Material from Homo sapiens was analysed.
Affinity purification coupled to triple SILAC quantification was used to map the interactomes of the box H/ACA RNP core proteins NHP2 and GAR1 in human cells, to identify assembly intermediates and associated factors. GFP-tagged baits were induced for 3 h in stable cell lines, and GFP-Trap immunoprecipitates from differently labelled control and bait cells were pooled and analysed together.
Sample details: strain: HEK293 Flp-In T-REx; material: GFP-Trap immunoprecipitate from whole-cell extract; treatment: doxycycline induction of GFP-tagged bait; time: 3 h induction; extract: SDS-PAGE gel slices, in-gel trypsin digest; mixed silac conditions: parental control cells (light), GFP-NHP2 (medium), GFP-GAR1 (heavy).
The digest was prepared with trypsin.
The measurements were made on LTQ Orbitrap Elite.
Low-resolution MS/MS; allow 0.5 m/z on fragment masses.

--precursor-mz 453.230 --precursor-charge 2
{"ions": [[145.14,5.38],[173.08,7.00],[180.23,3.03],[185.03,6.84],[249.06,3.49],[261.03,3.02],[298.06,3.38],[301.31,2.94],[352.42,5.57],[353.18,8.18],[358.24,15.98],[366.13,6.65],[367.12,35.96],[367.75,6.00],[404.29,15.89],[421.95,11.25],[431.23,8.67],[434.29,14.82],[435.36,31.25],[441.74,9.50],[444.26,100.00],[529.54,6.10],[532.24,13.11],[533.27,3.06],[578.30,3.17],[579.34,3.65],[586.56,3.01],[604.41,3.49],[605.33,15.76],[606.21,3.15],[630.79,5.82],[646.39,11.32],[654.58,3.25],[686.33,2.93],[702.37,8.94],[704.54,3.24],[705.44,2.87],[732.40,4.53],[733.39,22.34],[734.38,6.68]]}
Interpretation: TAQC(+57.02)FLR(+10.01)
Confidence: strong
Other candidates: none
Modified residues: carbamidomethylation on C4 and a heavy SILAC label on R7 | Monoisotopic mass: 904.4464 Da | Share of listed intensity explained: 49% | Cleavages seen: 4 of 6 | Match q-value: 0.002 | Protein's organism: Homo sapiens | Stretches of unproven order: T1-A2, C4-F5
Identified fragments: a2 at 145.14, b2 at 173.08, y1 at 185.03, y2 at 298.06, b3 at 301.31, y5^2 at 367.12, prec-18^2 at 444.26, y4 at 605.33, y4 iso1 at 606.21, y5 at 733.39, y5 iso1 at 734.38